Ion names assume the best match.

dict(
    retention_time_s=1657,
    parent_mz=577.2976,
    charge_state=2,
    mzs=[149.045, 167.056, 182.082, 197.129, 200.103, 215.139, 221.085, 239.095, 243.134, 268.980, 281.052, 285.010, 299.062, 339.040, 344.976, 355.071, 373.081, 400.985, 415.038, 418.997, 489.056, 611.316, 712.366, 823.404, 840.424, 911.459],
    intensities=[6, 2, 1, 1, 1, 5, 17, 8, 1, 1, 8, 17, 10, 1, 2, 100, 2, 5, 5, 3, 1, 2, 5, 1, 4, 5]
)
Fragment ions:
y1 +Y: 182.082
y5: 611.316
y6 +T: 712.366
y7 +Q: 840.424
y8 +A: 911.459
b2 +EL: 243.134
y7-NH3: 823.404
a2: 215.139
Call: ELAQTTRTAY
Conf.: fairly high
Alternatives: none found
Modifications: none | Formula: C49H80N14O18 | Theoretical neutral mass: 1152.5775 Da | Mass error: +2.7 ppm | Matched intensity: 12% | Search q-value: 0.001

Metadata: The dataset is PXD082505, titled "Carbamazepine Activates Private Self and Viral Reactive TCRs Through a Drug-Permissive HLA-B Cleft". The sample derives from Homo sapiens. Conditions of this sample: strain: 721.221 B-lymphoblastoid cell line (monoallelic HLA); material: cells; genotype: HLA-B*15:02; treatment: no drug; extract: HLA class I-bound peptides (W6/32 immunoprecipitation, acid elution). Digestion: none; peptides measured without protease treatment. Acquisition details: instrument Orbitrap Fusion, fragmentation HCD.